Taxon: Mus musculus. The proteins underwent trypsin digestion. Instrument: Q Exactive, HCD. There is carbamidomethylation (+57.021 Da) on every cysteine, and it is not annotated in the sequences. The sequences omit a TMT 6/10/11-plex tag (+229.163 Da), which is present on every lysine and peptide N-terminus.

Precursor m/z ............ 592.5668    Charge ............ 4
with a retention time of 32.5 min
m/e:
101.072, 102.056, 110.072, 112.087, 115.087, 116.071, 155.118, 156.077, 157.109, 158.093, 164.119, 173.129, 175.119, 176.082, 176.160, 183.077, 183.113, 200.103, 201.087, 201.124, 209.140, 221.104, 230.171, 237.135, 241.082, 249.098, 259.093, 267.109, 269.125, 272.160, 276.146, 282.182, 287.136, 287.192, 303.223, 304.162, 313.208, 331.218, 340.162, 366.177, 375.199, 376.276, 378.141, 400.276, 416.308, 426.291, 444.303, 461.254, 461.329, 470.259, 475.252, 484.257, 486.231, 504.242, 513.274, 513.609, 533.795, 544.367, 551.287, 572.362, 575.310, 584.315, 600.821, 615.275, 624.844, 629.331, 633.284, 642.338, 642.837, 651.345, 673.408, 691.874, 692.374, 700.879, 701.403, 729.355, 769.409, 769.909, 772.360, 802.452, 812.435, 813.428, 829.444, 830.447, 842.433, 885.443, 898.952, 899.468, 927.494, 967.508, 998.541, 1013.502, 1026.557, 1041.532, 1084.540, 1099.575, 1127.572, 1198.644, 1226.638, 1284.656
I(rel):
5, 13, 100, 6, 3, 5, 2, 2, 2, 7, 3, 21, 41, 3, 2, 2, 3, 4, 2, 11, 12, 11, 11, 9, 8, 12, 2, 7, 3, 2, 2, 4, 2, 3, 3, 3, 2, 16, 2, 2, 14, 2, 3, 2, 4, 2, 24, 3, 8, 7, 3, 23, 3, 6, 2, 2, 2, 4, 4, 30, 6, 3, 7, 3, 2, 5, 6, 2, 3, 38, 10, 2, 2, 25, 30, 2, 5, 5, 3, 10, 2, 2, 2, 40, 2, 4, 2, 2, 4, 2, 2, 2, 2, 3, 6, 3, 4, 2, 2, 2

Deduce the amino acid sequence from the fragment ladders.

Precursor: m/z 592.5668; charge: 4+; neutral mass: 2366.238 Da.

y ions: C-terminus first, starting mass water plus a proton (19.018):
y1 175.119: +156.101 = R
y2 304.162: +129.043 = E
y3 375.199: +71.037 = A
y4 504.242: +129.043 = E
y5 633.284: +129.042 = E
Step from the final y ion to the whole peptide (MH+): 1733.96 = a stretch of undetermined residues

Stepping through the b ions from the N-terminus, beginning from a proton (1.007):
b1 331.218: +330.211 = T with the terminal +229.16
b2 444.303: +113.085 = L/I
b3 572.362: +128.059 = Q
b4 701.403: +129.041 = E
b5 830.447: +129.044 = E
b6 967.508: +137.061 = H

b 967.508 plus y 633.284 differs from the neutral mass plus two protons by 767.46 = a stretch of undetermined residues

The steps fix TLQEEH{767.46}EEAER, where a mass stands for residues that they leave open. L is written for L/I.

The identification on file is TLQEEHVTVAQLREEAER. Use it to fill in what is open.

767.46: VTVAQLR, 767.465 by calculation
Whole peptide: calculated 2366.239 Da, measured 2366.238.

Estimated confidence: 99%
Assignments: [(101.072, "immonium Q"), (102.056, "immonium E"), (110.072, "immonium H"), (112.087, "immonium R-NH3"), (157.109, "y1-H2O"), (158.093, "y1-NH3"), (173.129, "internal-VT-CO"), (175.119, "y1"), (183.077, "internal-EA-H2O"), (183.113, "internal-VT-H2O"), (200.103, "internal-AQ"), (201.087, "internal-EA"), (201.124, "internal-VT"), (209.140, "internal-HV-CO"), (230.171, "intact tag"), (237.135, "internal-HV"), (241.082, "internal-EE-H2O"), (249.098, "internal-EH-H2O"), (259.093, "internal-EE"), (267.109, "internal-EH"), (272.160, "internal-TVA"), (287.136, "y2-NH3"), (303.223, "a1"), (304.162, "y2"), (331.218, "b1"), (366.177, "internal-EHV"), (375.199, "y3"), (416.308, "a2"), (426.291, "b2-H2O"), (444.303, "b2"), (475.252, "b6-H2O^2"), (484.257, "b6^2"), (486.231, "y4-H2O"), (504.242, "y4"), (513.274, "y13^3"), (513.609, "y13^3 13C"), (533.795, "b7^2"), (544.367, "a3"), (551.287, "y9^2"), (572.362, "b3"), (575.310, "b8-H2O^2"), (584.315, "b8^2"), (600.821, "y10^2"), (615.275, "y5-H2O"), (624.844, "b9-H2O^2"), (633.284, "y5"), (642.338, "y11-H2O^2"), (642.837, "y11-NH3^2"), (651.345, "y11^2"), (673.408, "a4"), (691.874, "y12-H2O^2"), (692.374, "y12-H2O^2 13C"), (700.879, "y12^2"), (701.403, "b4"), (769.409, "y13^2"), (769.909, "y13^2 13C"), (772.360, "y6-NH3"), (802.452, "a5"), (812.435, "b5-H2O"), (813.428, "b5-NH3"), (830.447, "b5"), (885.443, "y7-NH3"), (967.508, "b6"), (1013.502, "y8-NH3"), (1084.540, "y9-NH3"), (1284.656, "y11-NH3")]